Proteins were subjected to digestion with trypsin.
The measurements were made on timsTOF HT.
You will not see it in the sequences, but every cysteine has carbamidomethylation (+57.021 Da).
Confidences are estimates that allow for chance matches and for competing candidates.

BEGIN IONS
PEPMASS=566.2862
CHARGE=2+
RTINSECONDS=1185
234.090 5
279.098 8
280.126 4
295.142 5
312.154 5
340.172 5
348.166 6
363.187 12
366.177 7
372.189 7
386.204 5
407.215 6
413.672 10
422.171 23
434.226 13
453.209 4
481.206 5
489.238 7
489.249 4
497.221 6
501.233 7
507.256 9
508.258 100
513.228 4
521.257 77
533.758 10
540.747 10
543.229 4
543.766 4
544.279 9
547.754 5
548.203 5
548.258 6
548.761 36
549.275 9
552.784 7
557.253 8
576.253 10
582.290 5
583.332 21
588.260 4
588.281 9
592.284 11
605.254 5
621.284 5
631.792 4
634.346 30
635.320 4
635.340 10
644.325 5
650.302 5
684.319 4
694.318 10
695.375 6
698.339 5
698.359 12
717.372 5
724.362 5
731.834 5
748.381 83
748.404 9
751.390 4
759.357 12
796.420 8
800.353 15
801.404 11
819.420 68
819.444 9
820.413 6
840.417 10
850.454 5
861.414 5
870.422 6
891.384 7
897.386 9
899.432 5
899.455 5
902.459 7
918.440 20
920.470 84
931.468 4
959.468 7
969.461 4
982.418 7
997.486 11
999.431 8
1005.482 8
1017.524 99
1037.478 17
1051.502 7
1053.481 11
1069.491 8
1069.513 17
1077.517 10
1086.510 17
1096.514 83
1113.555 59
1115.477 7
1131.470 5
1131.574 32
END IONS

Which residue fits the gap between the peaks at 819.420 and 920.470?
Delta = 101.050; match: threonine (T) (residue mass 101.048).

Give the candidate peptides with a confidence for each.
NPTANISASQ[Deamidated]K (98%)

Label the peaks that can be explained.
363.187 y3 +SQ[Deamidated]K; 434.226 y4 +A; 521.257 y5 +S; 634.346 y6 +I; 748.381 y7 +N; 819.420 y8 +A; 920.470 y9 +T; 1017.524 y10 +P; 698.339 b7; 801.404 y8-18; 902.459 y9-18; 295.142 b3-18; 366.177 b4-18; 481.206 b5-17; 386.204 internal ANIS

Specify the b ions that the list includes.
b7.